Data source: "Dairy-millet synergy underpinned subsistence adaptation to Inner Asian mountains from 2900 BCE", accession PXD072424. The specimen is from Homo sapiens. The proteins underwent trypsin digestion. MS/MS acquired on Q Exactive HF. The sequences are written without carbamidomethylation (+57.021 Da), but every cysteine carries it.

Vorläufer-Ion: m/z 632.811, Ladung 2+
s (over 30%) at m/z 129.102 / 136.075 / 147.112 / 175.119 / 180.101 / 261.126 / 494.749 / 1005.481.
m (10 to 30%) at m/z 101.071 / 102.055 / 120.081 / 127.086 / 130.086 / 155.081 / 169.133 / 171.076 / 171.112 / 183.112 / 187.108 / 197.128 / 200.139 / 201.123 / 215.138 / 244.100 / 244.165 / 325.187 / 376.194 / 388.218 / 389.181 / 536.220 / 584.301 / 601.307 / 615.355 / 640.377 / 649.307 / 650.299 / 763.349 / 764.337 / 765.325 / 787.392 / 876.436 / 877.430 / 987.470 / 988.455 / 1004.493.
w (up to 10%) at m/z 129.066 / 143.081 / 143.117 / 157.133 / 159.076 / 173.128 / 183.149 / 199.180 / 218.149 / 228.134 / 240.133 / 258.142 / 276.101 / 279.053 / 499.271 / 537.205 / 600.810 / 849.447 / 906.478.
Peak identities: y1 (175.119) | b2 (261.126) | y8 (1004.493) | b3 (389.181) | y6 (763.349) | b2-CH4SO (197.128) | y5 (649.307) | y4 (536.220) | y7 (876.436) | Imm-Q (101.071) | precursor-CH4SO 2+ 13C (601.307) | y8-NH3 (987.470) | y3 (376.194) | b3-CH4SO (325.187) | precursor-CH4SO 2+ (600.810)
Candidates:
#1 LM[Oxidation]QLNLCSNR [almost certain, 99%]
Modifications: oxidation on M2 | Elemental formula: C50H89N17O17S2 | Calculated monoisotopic mass: 1263.6064 Da | Bonds covered: 7 of 9 | Taxon: Homo sapiens | Measured neutral mass: 1263.607 Da